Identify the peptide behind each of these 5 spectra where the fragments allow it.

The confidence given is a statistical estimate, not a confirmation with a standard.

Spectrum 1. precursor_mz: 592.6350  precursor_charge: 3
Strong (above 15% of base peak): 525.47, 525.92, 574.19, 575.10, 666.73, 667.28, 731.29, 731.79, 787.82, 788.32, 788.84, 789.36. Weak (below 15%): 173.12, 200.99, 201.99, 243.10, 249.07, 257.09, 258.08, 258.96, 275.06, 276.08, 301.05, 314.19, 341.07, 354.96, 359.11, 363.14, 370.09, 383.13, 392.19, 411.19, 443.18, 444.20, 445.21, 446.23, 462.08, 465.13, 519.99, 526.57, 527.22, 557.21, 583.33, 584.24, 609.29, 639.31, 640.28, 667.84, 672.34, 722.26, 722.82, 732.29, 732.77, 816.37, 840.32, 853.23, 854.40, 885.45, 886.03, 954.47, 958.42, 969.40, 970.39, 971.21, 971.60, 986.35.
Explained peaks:
y_2 +KK	275.06
y_11²⁺	609.29
y_12²⁺ +D	666.73
y_13²⁺ +E	731.29
y_14²⁺ +I	787.82
y_14³⁺	525.92
b_2 +SI	200.99
b_3 +I	314.19
b_4 +E	443.18
b_8²⁺	444.20
a_2	173.12
Peptide call: SIIEDCKPPSTEEAKK with an M+1 precursor
Reliability: 0.90
Species: Saccharomyces cerevisiae

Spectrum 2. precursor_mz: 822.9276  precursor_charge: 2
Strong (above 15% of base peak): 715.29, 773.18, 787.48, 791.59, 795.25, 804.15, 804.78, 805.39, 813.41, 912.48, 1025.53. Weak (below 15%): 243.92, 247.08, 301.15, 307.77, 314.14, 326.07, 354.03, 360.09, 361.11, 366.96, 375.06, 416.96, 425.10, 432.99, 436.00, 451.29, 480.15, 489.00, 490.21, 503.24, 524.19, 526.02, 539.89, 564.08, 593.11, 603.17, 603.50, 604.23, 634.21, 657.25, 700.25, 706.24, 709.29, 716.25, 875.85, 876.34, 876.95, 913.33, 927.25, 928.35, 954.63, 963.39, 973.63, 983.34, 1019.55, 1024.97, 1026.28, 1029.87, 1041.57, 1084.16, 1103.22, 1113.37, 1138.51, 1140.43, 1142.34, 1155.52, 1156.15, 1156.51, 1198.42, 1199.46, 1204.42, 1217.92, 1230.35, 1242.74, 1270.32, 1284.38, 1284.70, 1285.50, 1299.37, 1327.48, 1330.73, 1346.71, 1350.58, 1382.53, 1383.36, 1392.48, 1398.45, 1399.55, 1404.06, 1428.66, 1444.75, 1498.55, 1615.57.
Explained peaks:
y_3 +LDK	375.06
y_5 +LD	603.17
y_7 +PL	813.41
y_8 +V	912.48
y_9 +E	1041.57
y_11 +EN	1284.70
y_12²⁺ +N	700.25
y_13²⁺ +F	773.18
b_2 +VF	247.08
b_3 +N	361.11
b_5 +EN	604.23
b_13	1498.55
b_6-H2O	715.29
b_9-NH3	1025.53
y_4 or b_4	490.21
b_10 or y_10	1155.52
y_8 M+1	913.33
Peptide call: VFNENEVPLLDLDK
Reliability: 0.99
Formula: C74H117N17O25
Monoisotopic mass: 1643.8407 Da
Explained intensity: 27%
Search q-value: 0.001
Species: Saccharomyces cerevisiae
Cleavage: one end was not made by the enzyme

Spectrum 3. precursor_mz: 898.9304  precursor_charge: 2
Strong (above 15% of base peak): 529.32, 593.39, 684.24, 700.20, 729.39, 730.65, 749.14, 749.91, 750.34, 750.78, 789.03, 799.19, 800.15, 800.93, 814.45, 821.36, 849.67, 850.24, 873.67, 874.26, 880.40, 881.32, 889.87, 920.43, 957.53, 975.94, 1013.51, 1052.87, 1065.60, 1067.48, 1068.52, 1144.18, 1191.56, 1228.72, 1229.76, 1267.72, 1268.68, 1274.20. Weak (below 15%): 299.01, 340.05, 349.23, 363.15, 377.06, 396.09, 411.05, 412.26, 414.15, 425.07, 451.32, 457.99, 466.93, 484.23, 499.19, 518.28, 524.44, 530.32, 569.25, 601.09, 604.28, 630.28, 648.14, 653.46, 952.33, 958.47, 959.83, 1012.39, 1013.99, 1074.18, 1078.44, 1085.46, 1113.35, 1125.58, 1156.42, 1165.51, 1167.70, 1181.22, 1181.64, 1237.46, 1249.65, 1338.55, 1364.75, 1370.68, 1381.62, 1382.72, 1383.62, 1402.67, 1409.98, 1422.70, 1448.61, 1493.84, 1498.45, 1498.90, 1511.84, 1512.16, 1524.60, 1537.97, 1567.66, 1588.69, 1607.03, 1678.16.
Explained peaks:
y_3 +SSR	349.23
y_5 +DE	593.39
y_7 +DL	821.36
y_8 +V	920.43
y_9 +F	1067.48
y_11 +SI	1267.72
y_12 +N	1381.62
b_4	529.32
b_6 +SI	729.39
y_11-H2O	1249.65
b_8-H2O	957.53
b_4 M+1	530.32
y_9 M+1	1068.52
y_11 M+1	1268.68
y_12 M+1	1382.72
Peptide call: VWENSIFVDLDESSR with an M+1 precursor
Reliability: 0.99
Formula: C79H118N20O28
Monoisotopic mass: 1794.8424 Da
Explained intensity: 24%
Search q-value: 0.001
Species: Saccharomyces cerevisiae

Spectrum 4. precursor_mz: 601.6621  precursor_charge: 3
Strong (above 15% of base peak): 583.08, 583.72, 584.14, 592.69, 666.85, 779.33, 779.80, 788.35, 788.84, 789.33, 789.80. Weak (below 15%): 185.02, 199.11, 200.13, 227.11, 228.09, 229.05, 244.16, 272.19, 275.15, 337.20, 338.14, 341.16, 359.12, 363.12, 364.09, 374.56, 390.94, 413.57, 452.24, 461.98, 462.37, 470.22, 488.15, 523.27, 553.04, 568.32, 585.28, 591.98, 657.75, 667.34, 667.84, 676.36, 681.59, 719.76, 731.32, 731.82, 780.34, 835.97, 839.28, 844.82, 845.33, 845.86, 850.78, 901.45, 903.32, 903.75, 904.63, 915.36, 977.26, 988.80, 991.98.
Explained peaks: no ion series assigned
Peptide call: not identified

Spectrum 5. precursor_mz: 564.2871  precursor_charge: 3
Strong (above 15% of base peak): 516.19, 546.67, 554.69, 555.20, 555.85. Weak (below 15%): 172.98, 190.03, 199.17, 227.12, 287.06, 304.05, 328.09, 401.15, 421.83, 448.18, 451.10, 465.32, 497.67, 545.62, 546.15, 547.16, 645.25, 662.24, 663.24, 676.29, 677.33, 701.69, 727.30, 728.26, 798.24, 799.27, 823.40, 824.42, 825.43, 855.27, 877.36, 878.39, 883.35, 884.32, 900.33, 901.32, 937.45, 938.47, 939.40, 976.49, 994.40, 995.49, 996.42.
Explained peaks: no ion series assigned
Peptide call: unassigned

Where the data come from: The sample analysed here came from Saccharomyces cerevisiae. The study tests which residues of the TFIIH subunit Tfb2 (p52) HubA domain are needed to hold the translocase Ssl2 (XPB) in TFIIH, using systematic mutagenesis in budding yeast lacking or carrying TFB6. Digestion: trypsin. MS instrument: Orbitrap Eclipse. Fragment masses are of low resolution, good to about 0.5 m/z.